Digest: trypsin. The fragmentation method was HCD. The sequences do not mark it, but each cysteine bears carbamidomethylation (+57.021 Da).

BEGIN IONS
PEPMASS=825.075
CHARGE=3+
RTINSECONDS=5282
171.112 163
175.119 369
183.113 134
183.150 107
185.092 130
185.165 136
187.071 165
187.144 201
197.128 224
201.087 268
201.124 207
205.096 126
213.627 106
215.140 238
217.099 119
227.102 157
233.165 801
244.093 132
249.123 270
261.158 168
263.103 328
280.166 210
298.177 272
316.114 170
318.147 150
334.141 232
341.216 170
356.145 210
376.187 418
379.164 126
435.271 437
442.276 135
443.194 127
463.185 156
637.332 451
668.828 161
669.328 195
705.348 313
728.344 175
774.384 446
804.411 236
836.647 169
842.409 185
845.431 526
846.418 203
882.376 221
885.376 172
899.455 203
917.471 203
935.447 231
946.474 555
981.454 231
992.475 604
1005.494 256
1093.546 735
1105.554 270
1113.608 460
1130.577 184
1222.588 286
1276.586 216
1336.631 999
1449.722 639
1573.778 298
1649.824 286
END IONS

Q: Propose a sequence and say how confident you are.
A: IFDAETFSLINEFTAHSDFIR (very strong, 99%)

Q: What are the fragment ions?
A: {"y1": 175.12, "y3": 435.27, "y5": 637.33, "y6": 774.38, "y7": 845.43, "y8": 946.47, "y9": 1093.55, "y10": 1222.59, "y11": 1336.63, "y11^2+": 668.83, "y12": 1449.72, "y14": 1649.82, "b2": 261.16, "b3": 376.19, "y17-NH3^2+": 1005.49, "a2": 233.17, "int(SL-H2O)": 183.11, "int(DA)": 187.07, "int(AE)": 201.09, "int(SL)": 201.12, "int(NE)": 244.09, "int(TF)": 249.12, "int(FD)": 263.10, "int(DAE)": 316.11, "int(FDA)": 334.14, "int(FDAE)": 463.19, "y11^2+ 13C": 669.33}

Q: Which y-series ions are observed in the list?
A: y1, y3, y5, y6, y7, y8, y9, y10, y11, y12 and y14.

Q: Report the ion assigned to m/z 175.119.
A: Peak m/z 175.119 -> y1: the last residue (R), charge 1+.